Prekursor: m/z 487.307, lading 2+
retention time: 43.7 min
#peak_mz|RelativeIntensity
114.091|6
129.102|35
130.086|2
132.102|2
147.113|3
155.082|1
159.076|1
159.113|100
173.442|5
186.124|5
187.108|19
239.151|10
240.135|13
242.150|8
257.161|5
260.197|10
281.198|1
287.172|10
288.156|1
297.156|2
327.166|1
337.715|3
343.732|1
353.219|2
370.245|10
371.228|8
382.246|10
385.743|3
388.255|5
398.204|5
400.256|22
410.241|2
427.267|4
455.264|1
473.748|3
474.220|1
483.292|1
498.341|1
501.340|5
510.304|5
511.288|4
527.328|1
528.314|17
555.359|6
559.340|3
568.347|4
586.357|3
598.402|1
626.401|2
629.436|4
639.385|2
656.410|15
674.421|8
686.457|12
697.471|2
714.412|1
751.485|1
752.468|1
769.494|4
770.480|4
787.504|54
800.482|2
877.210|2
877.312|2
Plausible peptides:
* SVTGKIQKL, 99%
Matched intensity: 65% | Backbone bonds with an ion: 7 of 8 | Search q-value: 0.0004 | Protein match: SWI/SNF-related matrix-associated actin-dependent regulator of chromatin subfamily A member 4 (SMARCA4, P51532) | Taxon: Homo sapiens | Measured neutral mass: 972.599 Da | Order taken from the database: S1-V2
Matched peaks:
114.091 y1-H2O
132.102 y1
159.076 internal TG
159.113 a2
186.124 internal GK
187.108 b2
242.150 internal IQ
257.161 internal QK
260.197 y2
287.172 internal TGK
288.156 b3
327.166 b4-H2O
343.732 y6 2+
370.245 y3-H2O
371.228 y3-NH3
385.743 y7-NH3 2+
388.255 y3
400.256 internal TGKI
427.267 internal GKIQ
455.264 b5-H2O
498.341 internal KIQK
501.340 y4
568.347 b6-H2O
586.357 b6
629.436 y5
686.457 y6
714.412 b7
769.494 y7-H2O
770.480 y7-NH3
787.504 y7

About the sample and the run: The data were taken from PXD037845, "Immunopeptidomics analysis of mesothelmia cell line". Organism of origin: Homo sapiens. Protease: none. These spectra were measured on Orbitrap Fusion.